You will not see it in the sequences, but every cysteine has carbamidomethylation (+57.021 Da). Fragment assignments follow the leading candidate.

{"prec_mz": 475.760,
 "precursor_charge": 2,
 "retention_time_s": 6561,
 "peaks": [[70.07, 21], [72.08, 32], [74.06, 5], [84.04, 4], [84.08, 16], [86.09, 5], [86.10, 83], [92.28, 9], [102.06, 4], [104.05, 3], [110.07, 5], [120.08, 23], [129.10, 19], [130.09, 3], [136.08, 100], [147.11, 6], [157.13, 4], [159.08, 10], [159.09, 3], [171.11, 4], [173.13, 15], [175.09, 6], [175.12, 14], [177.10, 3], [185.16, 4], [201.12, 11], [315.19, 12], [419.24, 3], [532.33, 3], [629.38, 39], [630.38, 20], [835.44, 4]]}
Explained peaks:
- y1, 175.12
- y3, 419.24
- y4, 532.33
- y5, 629.38
- y5^2+, 315.19
- b2, 159.08
- a1, 74.06
- P immonium, 70.07
- L/I immonium, 86.10
- M immonium, 104.05
- Y immonium, 136.08
First choice: TGYPLMIR
Estimated confidence: 99%
Modifications: none
Cleavages seen: 5 of 7
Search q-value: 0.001
Protein match: Carbamoyl phosphate synthase arginine-specific large chain (THAPSDRAFT_40323, B8BZG0)
Location: 558-565
Precursor neutral mass: 949.505 Da

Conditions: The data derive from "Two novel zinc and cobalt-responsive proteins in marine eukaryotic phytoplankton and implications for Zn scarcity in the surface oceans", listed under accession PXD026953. The sample: organism: Thalassiosira pseudonana; strain: CCMP1335; material: whole cells; treatment: zinc added (no cobalt); time: log phase; medium: EDTA-buffered trace metal seawater medium. The proteins underwent trypsin digestion. Instrument for these spectra: Q Exactive.